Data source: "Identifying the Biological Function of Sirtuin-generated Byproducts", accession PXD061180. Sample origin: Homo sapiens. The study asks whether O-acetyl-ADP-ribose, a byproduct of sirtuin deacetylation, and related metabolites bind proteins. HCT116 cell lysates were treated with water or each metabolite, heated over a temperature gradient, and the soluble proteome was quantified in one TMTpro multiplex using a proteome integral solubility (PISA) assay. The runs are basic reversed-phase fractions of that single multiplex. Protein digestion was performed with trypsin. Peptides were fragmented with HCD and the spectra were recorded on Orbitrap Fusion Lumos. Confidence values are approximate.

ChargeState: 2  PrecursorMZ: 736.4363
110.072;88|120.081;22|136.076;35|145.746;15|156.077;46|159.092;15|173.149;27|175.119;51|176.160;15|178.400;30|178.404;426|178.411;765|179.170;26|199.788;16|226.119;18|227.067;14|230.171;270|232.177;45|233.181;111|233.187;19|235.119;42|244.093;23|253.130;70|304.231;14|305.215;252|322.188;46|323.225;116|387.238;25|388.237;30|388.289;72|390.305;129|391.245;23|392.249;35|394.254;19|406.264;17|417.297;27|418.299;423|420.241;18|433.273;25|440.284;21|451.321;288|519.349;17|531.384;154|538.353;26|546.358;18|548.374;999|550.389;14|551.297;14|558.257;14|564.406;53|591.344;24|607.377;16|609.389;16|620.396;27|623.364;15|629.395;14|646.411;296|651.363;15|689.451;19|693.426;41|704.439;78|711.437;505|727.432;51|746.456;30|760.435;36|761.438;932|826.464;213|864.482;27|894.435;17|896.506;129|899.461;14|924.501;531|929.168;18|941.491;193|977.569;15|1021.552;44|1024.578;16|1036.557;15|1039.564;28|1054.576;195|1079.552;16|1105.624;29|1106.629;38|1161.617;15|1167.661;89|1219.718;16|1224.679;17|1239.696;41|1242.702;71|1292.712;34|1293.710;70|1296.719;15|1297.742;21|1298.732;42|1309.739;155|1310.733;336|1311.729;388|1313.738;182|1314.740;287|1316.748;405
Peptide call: [TMTpro]-LLDDYPK[TMTpro] - 0.99
Modified residues: a TMTpro tag on the N-terminus and a TMTpro tag on K7
Molecular formula: C56[13C]14H112N10[15N]4O19
Monoisotopic mass: 1470.8579 Da
Precursor error: +0.1 ppm
Share of listed intensity explained: 50%
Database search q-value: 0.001
Stretches of unproven order: none
Peak identities: 451.321 y1 | 548.374 y2 | 711.437 y3 | 826.464 y4 | 941.491 y5 | 1054.576 y6 | 418.299 b1 | 531.384 b2 | 646.411 b3 | 761.438 b4 | 924.501 b5 | 1021.552 b6 | 693.426 y3-H2O | 1036.557 y6-H2O | 390.305 a1 | 896.506 a5 | 727.432 p-H2O²⁺ | 136.076 imm. Y | 305.215 whole tag